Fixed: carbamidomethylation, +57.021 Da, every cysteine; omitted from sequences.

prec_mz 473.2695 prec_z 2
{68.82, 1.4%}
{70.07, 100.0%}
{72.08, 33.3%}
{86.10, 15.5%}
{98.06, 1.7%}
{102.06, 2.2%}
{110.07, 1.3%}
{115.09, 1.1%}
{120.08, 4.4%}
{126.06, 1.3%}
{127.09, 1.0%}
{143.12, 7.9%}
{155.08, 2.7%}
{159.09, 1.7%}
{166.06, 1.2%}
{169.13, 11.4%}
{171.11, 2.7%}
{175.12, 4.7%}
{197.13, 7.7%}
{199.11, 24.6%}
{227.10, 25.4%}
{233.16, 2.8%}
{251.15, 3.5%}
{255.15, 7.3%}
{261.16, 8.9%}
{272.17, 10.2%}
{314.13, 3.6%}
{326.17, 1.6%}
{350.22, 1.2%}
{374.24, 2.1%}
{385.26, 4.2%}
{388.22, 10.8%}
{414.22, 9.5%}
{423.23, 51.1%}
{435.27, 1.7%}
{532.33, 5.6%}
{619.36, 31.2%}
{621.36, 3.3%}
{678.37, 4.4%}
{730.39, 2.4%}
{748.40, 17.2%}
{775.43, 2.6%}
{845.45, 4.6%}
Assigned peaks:
ion	m/z
immonium P	70.07
immonium V	72.08
immonium L/I	86.10
immonium F	120.08
int. PG-28	127.09
a2	143.12
int. PG	155.08
immonium W	159.09
int. VP-28	169.13
b2	171.11
y1	175.12
int. VP	197.13
int. FI-28	233.16
int. FI	261.16
y6(2+)	388.22
y3	435.27
y4	621.36
y5	678.37
y6	775.43
Proposed peptides:
* AVPGWFIR (very strong, 99%)
Molecular formula: C47H68N12O9
Mass error: +1.3 ppm
Share of listed intensity explained: 51%
Bond coverage: 5 of 7
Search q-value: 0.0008
Order taken from the database: A1-V2, F6-I7

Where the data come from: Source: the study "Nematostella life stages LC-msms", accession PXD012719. The sample originates from Nematostella vectensis. Digestion was done with trypsin. Fragmentation was carried out by HCD, with Q Exactive as the instrument.